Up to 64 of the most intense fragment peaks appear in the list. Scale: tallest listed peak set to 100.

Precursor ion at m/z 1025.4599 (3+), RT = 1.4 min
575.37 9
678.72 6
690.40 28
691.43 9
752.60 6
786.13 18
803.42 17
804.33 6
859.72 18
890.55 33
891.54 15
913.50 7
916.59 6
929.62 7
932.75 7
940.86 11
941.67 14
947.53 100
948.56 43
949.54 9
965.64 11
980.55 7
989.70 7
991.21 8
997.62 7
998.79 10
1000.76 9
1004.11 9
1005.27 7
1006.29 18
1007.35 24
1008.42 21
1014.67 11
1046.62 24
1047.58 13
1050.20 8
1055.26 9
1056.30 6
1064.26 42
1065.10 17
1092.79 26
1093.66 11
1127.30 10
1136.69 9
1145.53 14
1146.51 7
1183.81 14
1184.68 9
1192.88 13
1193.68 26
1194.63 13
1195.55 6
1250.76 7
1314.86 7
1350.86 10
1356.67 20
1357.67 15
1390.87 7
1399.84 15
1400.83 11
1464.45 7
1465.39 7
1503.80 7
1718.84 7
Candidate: GIMEGEYDHLPEQ[Deamidated]AFYM[Oxidation]VGSIDEAVEK
Match confidence: 0.60
Could also be: GIMEGEYDHLPEQAFYM[Oxidation]VGSIDEAVEK isolated at M+1 (confidence 0.30)
The extra dalton could be deamidation or an isotope peak.
Peaks accounted for for the leading candidate:
575.37 y5
690.40 y6
803.42 y7
890.55 y8
947.53 y9
1046.62 y10
1193.68 y11
1356.67 y12
1503.80 y13
752.60 y13(2+)
965.64 y17(2+)
1145.53 b10
1718.84 b15
941.67 b16(2+)
1064.26 b18(2+)
1136.69 b20(2+)
1250.76 b22(2+)
1350.86 b24(2+)
929.62 y9-18
691.43 y6 iso1
804.33 y7 iso1
891.54 y8 iso1
948.56 y9 iso1
1047.58 y10 iso1
1146.51 b10 iso1
1194.63 y11 iso1
1357.67 y12 iso1

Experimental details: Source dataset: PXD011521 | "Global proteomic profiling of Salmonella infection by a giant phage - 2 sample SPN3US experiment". Proteolysis was carried out with trypsin. Analysis was carried out on LTQ Orbitrap Velos. Fragments were measured at unit resolution, so match them within 0.5 m/z.